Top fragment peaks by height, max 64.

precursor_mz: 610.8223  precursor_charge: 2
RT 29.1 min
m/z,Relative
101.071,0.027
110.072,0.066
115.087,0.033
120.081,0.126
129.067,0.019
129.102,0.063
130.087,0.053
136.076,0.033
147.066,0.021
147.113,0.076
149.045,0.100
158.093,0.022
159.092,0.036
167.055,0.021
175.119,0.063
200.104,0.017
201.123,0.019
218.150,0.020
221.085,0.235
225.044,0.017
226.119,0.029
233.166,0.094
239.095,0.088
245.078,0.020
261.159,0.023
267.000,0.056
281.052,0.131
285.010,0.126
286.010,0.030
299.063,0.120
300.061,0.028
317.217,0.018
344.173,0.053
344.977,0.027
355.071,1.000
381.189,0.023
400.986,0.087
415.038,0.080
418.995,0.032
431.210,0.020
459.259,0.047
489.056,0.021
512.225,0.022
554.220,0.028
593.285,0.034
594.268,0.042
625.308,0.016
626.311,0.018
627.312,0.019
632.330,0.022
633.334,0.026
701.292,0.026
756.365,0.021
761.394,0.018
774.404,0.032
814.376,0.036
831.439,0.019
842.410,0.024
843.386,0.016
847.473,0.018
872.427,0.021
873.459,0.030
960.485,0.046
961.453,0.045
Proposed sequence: FIESHAEFIK (almost certain, 99%)
Chemical formula: C58H85N13O16
Monoisotopic mass: 1219.6237 Da
Precursor mass error: +5.2 ppm
Explained intensity: 17%
Cleavages seen: 5 of 9
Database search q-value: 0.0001
Protein match: Ribonuclease P protein component, mitochondrial (RPM2, Q02773)
Taxon: Saccharomyces cerevisiae
Order not fixed by the main ion series: F1-I2, S4-E7
Peak assignments:
110.072 → imm(H)
120.081 → imm(F)
129.102 → y1-H2O+
130.087 → y1-NH3+
147.113 → y1+
233.166 → a2+
261.159 → b2+
814.376 → b7+
831.439 → y7+
960.485 → y8+
961.453 → b8+

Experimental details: Derived from Saccharomyces cerevisiae. Sample conditions: material: mitochondria; genotype: wild type; method: Orbitrap Exploris 480, DDA positive mode. For digestion, trypsin was used. Fragmentation technique: HCD.